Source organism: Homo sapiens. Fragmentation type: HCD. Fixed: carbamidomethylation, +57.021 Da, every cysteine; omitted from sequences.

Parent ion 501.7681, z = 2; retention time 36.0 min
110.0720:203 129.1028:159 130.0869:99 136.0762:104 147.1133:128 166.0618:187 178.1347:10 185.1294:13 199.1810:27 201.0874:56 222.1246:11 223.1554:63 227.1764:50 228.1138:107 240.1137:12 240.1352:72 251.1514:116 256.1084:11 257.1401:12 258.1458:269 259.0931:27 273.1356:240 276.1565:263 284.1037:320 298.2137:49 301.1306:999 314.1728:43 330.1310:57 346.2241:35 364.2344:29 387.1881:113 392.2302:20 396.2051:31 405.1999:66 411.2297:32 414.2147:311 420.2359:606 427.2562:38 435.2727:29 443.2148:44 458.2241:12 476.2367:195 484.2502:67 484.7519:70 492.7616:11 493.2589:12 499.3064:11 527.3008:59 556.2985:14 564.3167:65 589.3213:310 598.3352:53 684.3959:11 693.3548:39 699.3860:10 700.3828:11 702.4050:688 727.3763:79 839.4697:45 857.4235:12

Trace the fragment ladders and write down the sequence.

Precursor record: m/z 501.7681 | charge 2+ | neutral mass 1001.522 Da.

Reading from the C-terminal end, the y series starts at water plus a proton (19.018):
y1 147.1133: +128.0955 = K
y2 276.1565: +129.0432 = E
y3 405.1999: +129.0434 = E
y4 476.2367: +71.0368 = A
y5 589.3213: +113.0846 = L/I
y6 702.4050: +113.0837 = L/I
y7 839.4697: +137.0647 = H
From the end of the y ladder to the whole peptide (MH+): 163.06 = Y

Reading the b ions from the N-terminus, with a proton (1.007) as the start:
b2 301.1306: +300.1233 = possibly H + Y, or N + W
b3 414.2147: +113.0841 = L/I
b4 527.3008: +113.0861 = L/I
b5 598.3352: +71.0344 = A
b6 727.3763: +129.0411 = E
Last b ion to whole peptide (MH+, less water): 257.14 = possibly E + K, or R + T

Matched to YHLLAEEK, 1001.518 Da calc. These steps cannot tell L from I.

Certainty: firm
Peaks accounted for:
| m/z | ion |
|---|---|
| 110.0720 | immonium H |
| 129.1028 | y1-H2O |
| 130.0869 | y1-NH3 |
| 136.0762 | immonium Y |
| 147.1133 | y1 |
| 185.1294 | internal-LA |
| 199.1810 | internal-LL-CO |
| 201.0874 | internal-AE |
| 223.1554 | internal-HL-CO |
| 227.1764 | internal-LL |
| 251.1514 | internal-HL |
| 258.1458 | y2-H2O |
| 259.0931 | internal-EE |
| 273.1356 | a2 |
| 276.1565 | y2 |
| 298.2137 | internal-LLA |
| 301.1306 | b2 |
| 314.1728 | internal-LAE |
| 330.1310 | internal-AEE |
| 364.2344 | internal-HLL |
| 387.1881 | y3-H2O |
| 396.2051 | b3-H2O |
| 405.1999 | y3 |
| 411.2297 | y7-H2O^2+ |
| 414.2147 | b3 |
| 420.2359 | y7^2+ |
| 427.2562 | internal-LLAE |
| 435.2727 | internal-HLLA |
| 443.2148 | internal-LAEE |
| 458.2241 | y4-H2O |
| 476.2367 | y4 |
| 492.7616 | p-H2O^2+ |
| 493.2589 | p-NH3^2+ |
| 499.3064 | a4 |
| 527.3008 | b4 |
| 589.3213 | y5 |
| 598.3352 | b5 |
| 684.3959 | y6-H2O |
| 699.3860 | a6 |
| 702.4050 | y6 |
| 727.3763 | b6 |
| 839.4697 | y7 |